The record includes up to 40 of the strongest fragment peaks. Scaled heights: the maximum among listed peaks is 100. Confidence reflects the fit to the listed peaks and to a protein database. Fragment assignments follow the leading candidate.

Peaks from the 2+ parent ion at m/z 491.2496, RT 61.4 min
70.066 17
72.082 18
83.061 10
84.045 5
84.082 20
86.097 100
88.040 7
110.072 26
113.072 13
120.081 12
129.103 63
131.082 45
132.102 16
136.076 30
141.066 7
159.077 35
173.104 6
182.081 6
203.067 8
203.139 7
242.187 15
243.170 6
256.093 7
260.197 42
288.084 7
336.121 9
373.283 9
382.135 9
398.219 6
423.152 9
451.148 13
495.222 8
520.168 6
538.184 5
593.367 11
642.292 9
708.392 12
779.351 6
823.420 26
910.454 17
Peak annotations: 132.102 (y1), 260.197 (y2), 373.283 (y3), 593.367 (y5), 708.392 (y6), 823.420 (y7), 910.454 (y8), 159.077 (b2), 242.187 (y2-H2O), 243.170 (y2-NH3), 141.066 (b2-H2O), 256.093 (b3-H2O), 131.082 (a2), 203.067 (internal-SD), 288.084 (internal-DDG), 336.121 (internal-DGY), 451.148 (internal-DDGY), 84.082 (immonium K-NH3), 86.097 (immonium L/I), 88.040 (immonium D), 136.076 (immonium Y)
Peptide: ASDDGYIKI (99%)
Molecular formula: C43H68N10O16
Mass error: +3.2 ppm
Matched intensity: 65%
Bonds covered: 7 of 8
Source protein: Superkiller complex protein 8 (SKIC8, Q9GZS3)
Residues: 208-216

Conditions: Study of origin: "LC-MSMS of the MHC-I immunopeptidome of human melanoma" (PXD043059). Origin (species): Homo sapiens. Experimental condition: extract: MHC class I immunoprecipitated peptides. No protease step here; the peptides were measured undigested. Instrument of acquisition: orbitrap.